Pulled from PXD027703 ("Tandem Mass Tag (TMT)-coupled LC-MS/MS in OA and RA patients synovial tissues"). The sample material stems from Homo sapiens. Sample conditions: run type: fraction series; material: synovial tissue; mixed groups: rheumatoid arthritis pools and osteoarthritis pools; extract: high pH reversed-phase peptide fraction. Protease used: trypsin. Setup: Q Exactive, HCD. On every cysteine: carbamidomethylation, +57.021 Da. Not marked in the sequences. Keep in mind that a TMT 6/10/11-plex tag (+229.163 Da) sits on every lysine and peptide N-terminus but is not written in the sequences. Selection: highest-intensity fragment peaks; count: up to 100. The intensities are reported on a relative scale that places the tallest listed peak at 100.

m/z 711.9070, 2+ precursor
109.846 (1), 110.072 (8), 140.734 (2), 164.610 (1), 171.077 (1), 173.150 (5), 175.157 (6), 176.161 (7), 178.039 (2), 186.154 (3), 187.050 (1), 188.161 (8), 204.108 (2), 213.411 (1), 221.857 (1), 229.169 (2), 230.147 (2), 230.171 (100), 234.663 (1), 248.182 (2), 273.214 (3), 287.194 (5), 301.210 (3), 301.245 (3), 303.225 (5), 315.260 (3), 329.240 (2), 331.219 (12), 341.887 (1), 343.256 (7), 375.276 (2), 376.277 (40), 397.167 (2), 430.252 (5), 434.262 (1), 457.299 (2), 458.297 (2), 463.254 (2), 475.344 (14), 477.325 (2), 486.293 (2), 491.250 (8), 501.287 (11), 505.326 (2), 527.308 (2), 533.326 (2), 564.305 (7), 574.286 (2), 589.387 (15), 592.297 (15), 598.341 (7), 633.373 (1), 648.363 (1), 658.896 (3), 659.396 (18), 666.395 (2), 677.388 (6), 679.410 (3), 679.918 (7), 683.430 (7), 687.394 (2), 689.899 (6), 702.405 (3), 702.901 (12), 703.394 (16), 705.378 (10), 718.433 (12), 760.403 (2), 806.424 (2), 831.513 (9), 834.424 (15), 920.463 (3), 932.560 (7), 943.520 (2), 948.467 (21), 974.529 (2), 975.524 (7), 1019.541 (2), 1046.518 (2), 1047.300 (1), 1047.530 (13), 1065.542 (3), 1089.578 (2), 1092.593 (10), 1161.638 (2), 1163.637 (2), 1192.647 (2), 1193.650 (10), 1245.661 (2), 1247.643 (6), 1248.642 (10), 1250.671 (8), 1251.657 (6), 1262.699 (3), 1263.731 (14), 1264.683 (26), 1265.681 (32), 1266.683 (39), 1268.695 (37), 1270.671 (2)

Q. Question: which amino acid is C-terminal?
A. Lysine, i.e. K.

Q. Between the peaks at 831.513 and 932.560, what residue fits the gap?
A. Spacing 101.047 -> threonine (T), residue mass 101.048.

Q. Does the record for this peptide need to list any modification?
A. Nope.

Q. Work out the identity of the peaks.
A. y_1 +K at 376.277, y_2 +V at 475.344, y_3 +N at 589.387, y_4 +E at 718.433, y_5 +L at 831.513, y_6 +T at 932.560, y_7 +C at 1092.593, b_1 +T at 331.219, b_2 +C at 491.250, b_3 +T at 592.297, b_4 +L at 705.378, b_5 +E at 834.424, b_6 +N at 948.467, b_7 +V at 1047.530, b_3-H2O at 574.286, a_1 at 303.225, a_2 at 463.254, a_3 at 564.305, a_4 at 677.388, a_5 at 806.424, a_7 at 1019.541, precursor-H2O++ at 702.901, precursor-NH3++ at 703.394, cleaved tag at 230.171

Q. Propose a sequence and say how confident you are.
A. TCTLENVK - very high

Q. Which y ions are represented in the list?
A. y1, y2, y3, y4, y5, y6 and y7.

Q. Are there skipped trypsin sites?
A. Missed cleavages: none.